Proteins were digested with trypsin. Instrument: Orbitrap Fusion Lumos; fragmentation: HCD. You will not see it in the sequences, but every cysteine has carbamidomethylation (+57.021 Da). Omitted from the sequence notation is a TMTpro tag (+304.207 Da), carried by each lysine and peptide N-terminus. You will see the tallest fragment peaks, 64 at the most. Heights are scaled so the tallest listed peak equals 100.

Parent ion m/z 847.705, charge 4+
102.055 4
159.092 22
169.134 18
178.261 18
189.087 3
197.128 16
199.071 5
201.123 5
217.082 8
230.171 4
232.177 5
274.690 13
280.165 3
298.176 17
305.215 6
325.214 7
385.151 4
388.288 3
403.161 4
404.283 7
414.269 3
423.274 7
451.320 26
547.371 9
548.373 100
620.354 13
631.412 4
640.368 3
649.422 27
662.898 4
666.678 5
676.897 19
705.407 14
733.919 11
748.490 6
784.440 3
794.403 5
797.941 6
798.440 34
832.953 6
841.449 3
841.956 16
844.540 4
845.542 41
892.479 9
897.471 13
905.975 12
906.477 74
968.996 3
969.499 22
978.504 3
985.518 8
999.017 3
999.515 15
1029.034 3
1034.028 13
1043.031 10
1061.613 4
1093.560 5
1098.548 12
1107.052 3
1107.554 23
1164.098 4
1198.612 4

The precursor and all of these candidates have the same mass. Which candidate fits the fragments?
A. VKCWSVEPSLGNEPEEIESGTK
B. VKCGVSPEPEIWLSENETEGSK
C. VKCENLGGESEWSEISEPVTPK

C

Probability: 99%
Peak labels:
  548.373 y2
  906.477 b11(2+)
  845.542 y5
  798.440 b9(2+)
  649.422 y3
  451.320 y1
  1107.554 b14(2+)
  159.092 imm(W)
  676.897 b6(2+)
  169.134 int PV-CO
  298.176 int PVT
  197.128 int PV
  841.956 b10(2+)
  999.515 b12(2+)
  705.407 b7(2+)
  620.354 b5(2+)
  1034.028 b13-H2O(2+)
  274.690 y2(2+)
  897.471 b11-H2O(2+)
  1098.548 b14-H2O(2+)
  733.919 b8(2+)
  1043.031 b13(2+)
  217.082 int ES
  325.214 y3(2+)
  423.274 y5(2+)
  404.283 b1
  832.953 b10-H2O(2+)
  305.215 intact tag
  748.490 y4
  199.071 int ES-H2O
  201.123 int IS
  1061.613 y7
  385.151 int SEW-H2O
  403.161 int SEW
  1164.098 b15(2+)
  102.055 imm(E)
  631.412 y3-H2O
  1198.612 b16-H2O(2+)
  280.165 int PVT-H2O
  414.269 y5-H2O(2+)
  189.087 int ES-CO